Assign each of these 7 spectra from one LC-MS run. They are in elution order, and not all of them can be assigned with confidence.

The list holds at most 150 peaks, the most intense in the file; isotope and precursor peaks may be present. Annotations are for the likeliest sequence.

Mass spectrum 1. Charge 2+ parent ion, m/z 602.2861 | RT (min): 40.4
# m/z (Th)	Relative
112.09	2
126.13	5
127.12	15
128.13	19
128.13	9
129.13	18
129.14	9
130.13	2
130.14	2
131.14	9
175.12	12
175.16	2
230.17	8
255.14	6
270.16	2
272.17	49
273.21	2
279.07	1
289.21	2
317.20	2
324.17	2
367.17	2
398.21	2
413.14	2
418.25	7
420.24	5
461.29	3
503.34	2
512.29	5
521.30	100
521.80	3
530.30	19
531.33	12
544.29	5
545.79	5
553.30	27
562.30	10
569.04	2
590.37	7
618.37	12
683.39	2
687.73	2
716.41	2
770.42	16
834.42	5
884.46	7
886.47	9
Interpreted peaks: 272.17 is y2 | 553.30 is p-H3PO4^2 | 128.13 is reporter | 129.13 is reporter | 127.12 is reporter | 531.33 is b3 | 618.37 is b4 | 175.12 is y1 | 128.13 is reporter | 129.14 is reporter | 131.14 is reporter | 230.17 is cleaved tag | 590.37 is a4 | 418.25 is b2 | 255.14 is y2-NH3 | 126.13 is reporter | 834.42 is b6-H3PO4 | 317.20 is b1 | 112.09 is immonium R-NH3 | 289.21 is a1 | 130.13 is reporter | 503.34 is a3 | 130.14 is reporter
Candidate: (tmt)-STLSM(ox)S(ph)PR (very high)
Monoisotopic mass: 1202.5569 Da
Precursor mass error: +0.6 ppm
Protein match: Protein phosphatase 1 regulatory subunit 1A (Ppp1r1a, Q9ERT9)

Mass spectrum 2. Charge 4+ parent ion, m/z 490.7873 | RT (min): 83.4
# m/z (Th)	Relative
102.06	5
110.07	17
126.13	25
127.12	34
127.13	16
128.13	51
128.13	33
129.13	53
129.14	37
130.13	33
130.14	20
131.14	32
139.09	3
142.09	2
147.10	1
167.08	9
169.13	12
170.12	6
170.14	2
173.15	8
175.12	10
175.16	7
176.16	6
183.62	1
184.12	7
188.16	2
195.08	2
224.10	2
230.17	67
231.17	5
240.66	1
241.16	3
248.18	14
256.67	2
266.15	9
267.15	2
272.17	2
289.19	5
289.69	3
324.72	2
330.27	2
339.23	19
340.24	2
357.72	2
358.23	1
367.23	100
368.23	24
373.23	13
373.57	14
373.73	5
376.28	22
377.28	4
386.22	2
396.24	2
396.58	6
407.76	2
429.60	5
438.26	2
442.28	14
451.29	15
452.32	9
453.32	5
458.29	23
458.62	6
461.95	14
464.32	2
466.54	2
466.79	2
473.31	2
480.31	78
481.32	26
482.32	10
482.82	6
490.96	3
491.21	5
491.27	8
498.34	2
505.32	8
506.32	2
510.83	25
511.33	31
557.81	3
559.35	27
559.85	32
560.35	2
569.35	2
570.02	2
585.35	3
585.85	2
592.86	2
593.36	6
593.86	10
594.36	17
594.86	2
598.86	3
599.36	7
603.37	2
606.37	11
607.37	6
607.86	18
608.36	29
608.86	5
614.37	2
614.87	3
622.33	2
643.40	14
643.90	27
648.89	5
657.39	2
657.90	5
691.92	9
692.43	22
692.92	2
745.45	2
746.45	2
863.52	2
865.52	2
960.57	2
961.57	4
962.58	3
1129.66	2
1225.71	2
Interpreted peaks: 367.23 is b1 | 480.31 is b2 | 230.17 is cleaved tag | 129.13 is reporter | 128.13 is reporter | 129.14 is reporter | 127.12 is reporter | 128.13 is reporter | 130.13 is reporter | 131.14 is reporter | 559.85 is y6^2 isotope | 511.33 is y5^2 isotope | 559.35 is y6^2 | 481.32 is b2 isotope | 510.83 is y5^2 | 126.13 is reporter | 368.23 is b1 isotope | 376.28 is y1 | 130.14 is reporter | 339.23 is a1 | 110.07 is immonium H | 127.13 is reporter | 643.40 is y8-H3PO4^2 | 373.57 is y6^3 isotope | 373.23 is y6^3 | 606.37 is y3 | 593.86 is y7-H3PO4^2 | 482.32 is b2 2nd isotope | 452.32 is a2 | 691.92 is y9-H3PO4^2 | 505.32 is y2 | 184.12 is b1^2 | 607.37 is y3 isotope | 453.32 is a2 isotope | 289.19 is b3^2 | 231.17 is cleaved tag isotope | 102.06 is immonium E | 377.28 is y1 isotope | 289.69 is b3^2 isotope | 560.35 is y6^2 2nd isotope | 506.32 is y2 isotope | 340.24 is a1 isotope | 473.31 is y4-H2O^2 | 745.45 is b5-H3PO4 | 746.45 is b5-H3PO4 isotope | 240.66 is b2^2
Candidate: (tmt)-HLPVS(ph)PGK(tmt)TEK(tmt) (very high)
Monoisotopic mass: 1959.1163 Da
Precursor mass error: +1.9 ppm
Protein match: Ankyrin-2 (Ank2, Q8C8R3)

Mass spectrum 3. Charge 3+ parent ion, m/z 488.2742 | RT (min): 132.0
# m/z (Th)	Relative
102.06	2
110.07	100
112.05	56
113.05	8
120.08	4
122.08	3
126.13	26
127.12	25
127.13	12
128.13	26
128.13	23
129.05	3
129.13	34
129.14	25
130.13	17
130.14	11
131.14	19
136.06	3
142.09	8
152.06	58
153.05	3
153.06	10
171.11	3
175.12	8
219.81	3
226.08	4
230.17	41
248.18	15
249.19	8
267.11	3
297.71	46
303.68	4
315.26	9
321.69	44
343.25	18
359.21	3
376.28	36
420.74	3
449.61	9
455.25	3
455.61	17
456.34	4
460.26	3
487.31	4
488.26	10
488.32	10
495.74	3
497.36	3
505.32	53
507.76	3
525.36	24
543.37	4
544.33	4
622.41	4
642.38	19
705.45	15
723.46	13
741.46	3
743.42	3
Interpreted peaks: 110.07 is immonium H | 505.32 is y2 | 321.69 is y3^2 | 230.17 is cleaved tag | 376.28 is y1 | 129.13 is reporter | 128.13 is reporter | 126.13 is reporter | 129.14 is reporter | 127.12 is reporter | 525.36 is b3-H3PO4 | 128.13 is reporter | 131.14 is reporter | 642.38 is y3 | 343.25 is b1 | 455.61 is p-H3PO4^3 | 130.13 is reporter | 723.46 is b5-H3PO4 | 127.13 is reporter | 130.14 is reporter | 315.26 is a1 | 456.34 is b2 | 622.41 is b4-H3PO4 | 487.31 is y2-H2O | 267.11 is int(HE) | 455.25 is y6-H3PO4^2 | 743.42 is y4 | 420.74 is y5^2 | 102.06 is immonium E
Candidate: (tmt)-LLS(ph)PTHEK(tmt) (very high)
Monoisotopic mass: 1461.7998 Da
Precursor mass error: +0.6 ppm
Protein match: Ubiquitin carboxyl-terminal hydrolase 10 (Usp10, P52479)

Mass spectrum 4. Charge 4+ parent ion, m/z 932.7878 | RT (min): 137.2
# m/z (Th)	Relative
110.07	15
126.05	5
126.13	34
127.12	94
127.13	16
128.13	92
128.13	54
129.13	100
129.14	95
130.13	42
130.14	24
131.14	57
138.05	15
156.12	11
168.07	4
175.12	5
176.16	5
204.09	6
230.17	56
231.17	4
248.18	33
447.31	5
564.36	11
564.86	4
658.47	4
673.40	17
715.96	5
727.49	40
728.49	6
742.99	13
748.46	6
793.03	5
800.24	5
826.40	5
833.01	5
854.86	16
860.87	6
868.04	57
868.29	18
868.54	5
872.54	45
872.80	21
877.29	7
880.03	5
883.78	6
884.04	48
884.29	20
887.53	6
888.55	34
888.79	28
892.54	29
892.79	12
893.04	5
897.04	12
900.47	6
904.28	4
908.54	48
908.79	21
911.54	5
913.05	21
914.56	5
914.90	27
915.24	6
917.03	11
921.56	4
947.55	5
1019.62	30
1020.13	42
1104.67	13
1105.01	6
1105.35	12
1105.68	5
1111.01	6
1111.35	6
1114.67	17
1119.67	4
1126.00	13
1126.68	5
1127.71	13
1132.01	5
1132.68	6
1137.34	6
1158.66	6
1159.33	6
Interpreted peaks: 129.13 is reporter | 129.14 is reporter | 127.12 is reporter | 128.13 is reporter | 131.14 is reporter | 230.17 is cleaved tag | 128.13 is reporter | 1020.13 is y12^2 isotope | 130.13 is reporter | 727.49 is b3-H3PO4 | 126.13 is reporter | 1019.62 is y12^2 | 130.14 is reporter | 913.05 is y10-NH3^2 | 673.40 is y4 | 127.13 is reporter | 1127.71 is y6 | 742.99 is y7^2 | 564.36 is y6^2 | 728.49 is b3-H3PO4 isotope | 447.31 is y2 | 921.56 is y10^2 | 231.17 is cleaved tag isotope | 658.47 is b2 | 564.86 is y6^2 isotope
Candidate: (tmt)-AK(tmt)S(ph)PM(ox)PK(tmt)S(ph)PVEEVK(tmt)PK(tmt)PEAK(tmt) (high)
Monoisotopic mass: 3727.0977 Da
Precursor mass error: +6.5 ppm
Protein match: Neurofilament medium polypeptide (Nefm, P08553)

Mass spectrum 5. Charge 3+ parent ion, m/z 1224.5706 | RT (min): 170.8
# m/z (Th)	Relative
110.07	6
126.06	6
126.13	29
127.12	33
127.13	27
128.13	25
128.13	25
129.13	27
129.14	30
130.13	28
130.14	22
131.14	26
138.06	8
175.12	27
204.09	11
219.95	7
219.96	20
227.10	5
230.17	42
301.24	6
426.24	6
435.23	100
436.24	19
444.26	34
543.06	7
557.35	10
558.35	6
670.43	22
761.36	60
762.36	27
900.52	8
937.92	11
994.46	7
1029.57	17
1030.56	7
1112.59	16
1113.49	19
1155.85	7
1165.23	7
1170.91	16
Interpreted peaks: 435.23 is y3 | 761.36 is y6 | 230.17 is cleaved tag | 444.26 is b2 | 127.12 is reporter | 129.14 is reporter | 126.13 is reporter | 130.13 is reporter | 762.36 is y6 isotope | 127.13 is reporter | 175.12 is y1 | 129.13 is reporter | 131.14 is reporter | 128.13 is reporter | 128.13 is reporter | 130.14 is reporter | 670.43 is b4 | 436.24 is y3 isotope | 1029.57 is b7 | 557.35 is b3 | 900.52 is b6 | 301.24 is a1 | 558.35 is b3 isotope | 227.10 is int(PE)
Candidate: (tmt)-VDIITEEM(ox)PENALPS(ph)DEDDK(tmt)DPNDPYR (high)
Monoisotopic mass: 3670.6639 Da
Precursor mass error: +7.1 ppm
Protein match: AP-3 complex subunit delta-1 (Ap3d1, O54774)

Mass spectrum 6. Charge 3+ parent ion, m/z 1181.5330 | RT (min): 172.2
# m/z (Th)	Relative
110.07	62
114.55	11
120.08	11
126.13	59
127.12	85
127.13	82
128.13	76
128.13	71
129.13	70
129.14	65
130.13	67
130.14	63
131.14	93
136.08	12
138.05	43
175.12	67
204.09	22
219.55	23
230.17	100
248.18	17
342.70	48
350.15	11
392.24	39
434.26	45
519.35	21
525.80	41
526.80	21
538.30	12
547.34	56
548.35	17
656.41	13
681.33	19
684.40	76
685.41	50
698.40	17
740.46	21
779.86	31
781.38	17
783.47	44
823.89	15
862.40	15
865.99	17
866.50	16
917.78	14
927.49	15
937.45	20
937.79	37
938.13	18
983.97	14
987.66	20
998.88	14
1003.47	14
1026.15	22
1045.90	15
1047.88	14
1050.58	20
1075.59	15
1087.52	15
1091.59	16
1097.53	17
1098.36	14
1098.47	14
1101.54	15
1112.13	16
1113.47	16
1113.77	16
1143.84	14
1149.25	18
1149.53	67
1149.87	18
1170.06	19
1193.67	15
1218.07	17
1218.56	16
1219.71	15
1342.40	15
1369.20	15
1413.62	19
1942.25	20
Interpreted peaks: 230.17 is cleaved tag | 131.14 is reporter | 127.12 is reporter | 127.13 is reporter | 128.13 is reporter | 684.40 is b4 | 128.13 is reporter | 129.13 is reporter | 175.12 is y1 | 130.13 is reporter | 129.14 is reporter | 130.14 is reporter | 110.07 is immonium H | 126.13 is reporter | 547.34 is b3 | 685.41 is b4 isotope | 342.70 is b4^2 | 434.26 is b2 | 783.47 is b5 | 525.80 is y6^2 | 392.24 is b5^2 | 519.35 is a3 | 1050.58 is y6 | 548.35 is b3 isotope | 656.41 is a4 | 136.08 is immonium Y | 120.08 is immonium F
Candidate: (tmt)-FGIHVYQFPEC(cam)DS(ph)DEDEDFK(tmt)QQDR (low) or (tmt)-FGIHVY(ph)QFPEC(cam)DSDEDEDFK(tmt)QQDR (low)

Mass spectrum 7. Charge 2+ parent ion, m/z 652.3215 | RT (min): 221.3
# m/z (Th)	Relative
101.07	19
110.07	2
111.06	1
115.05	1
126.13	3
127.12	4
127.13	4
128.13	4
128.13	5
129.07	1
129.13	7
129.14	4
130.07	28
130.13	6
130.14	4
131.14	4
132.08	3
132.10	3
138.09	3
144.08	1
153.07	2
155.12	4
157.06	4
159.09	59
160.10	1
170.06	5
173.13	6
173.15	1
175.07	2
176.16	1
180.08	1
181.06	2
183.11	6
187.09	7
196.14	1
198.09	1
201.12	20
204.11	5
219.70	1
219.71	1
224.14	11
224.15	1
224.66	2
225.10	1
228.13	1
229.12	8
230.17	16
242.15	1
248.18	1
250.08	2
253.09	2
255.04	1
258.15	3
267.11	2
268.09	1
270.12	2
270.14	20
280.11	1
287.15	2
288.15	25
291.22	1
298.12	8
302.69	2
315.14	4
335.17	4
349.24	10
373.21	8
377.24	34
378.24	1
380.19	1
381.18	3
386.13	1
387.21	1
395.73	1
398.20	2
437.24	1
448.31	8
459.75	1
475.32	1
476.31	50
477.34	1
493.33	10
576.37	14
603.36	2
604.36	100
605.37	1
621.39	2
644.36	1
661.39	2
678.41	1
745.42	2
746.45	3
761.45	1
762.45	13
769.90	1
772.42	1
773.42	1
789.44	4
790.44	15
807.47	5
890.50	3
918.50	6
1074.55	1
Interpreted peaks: 604.36 is b3 | 159.09 is immonium W | 476.31 is b2 | 377.24 is b1 | 288.15 is y3-H3PO4 | 201.12 is y2-H3PO4 | 101.07 is immonium Q | 230.17 is cleaved tag | 790.44 is b4 | 576.37 is a3 | 762.45 is a4 | 349.24 is a1 | 448.31 is a2 | 129.13 is reporter | 918.50 is b5 | 130.13 is reporter | 128.13 is reporter | 131.14 is reporter | 129.14 is reporter | 130.14 is reporter | 127.12 is reporter | 128.13 is reporter | 315.14 is int(QW) | 127.13 is reporter | 126.13 is reporter | 890.50 is a5 | 132.10 is y1 | 287.15 is int(QW-CO) | 605.37 is b3 isotope | 228.13 is int(VQ) | 255.04 is int(SS(ph)) | 386.13 is y3 | 378.24 is b1 isotope | 1074.55 is b7-H3PO4 | 160.10 is immonium W isotope
Candidate: (tmt)-FVQWQSS(ph)I (moderate) or (tmt)-FVQWQS(ph)SI (very low)
Protein match: Protein tweety homolog 1 (Ttyh1, Q9D3A9)

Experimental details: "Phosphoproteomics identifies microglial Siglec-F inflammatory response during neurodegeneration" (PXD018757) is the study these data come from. Source organism: Mus musculus. Sample details: method: TMT labelled, phosphopeptide enrichment, LC-MS/MS. The peptides result from digestion with trypsin. The peptide ions were fragmented by HCD.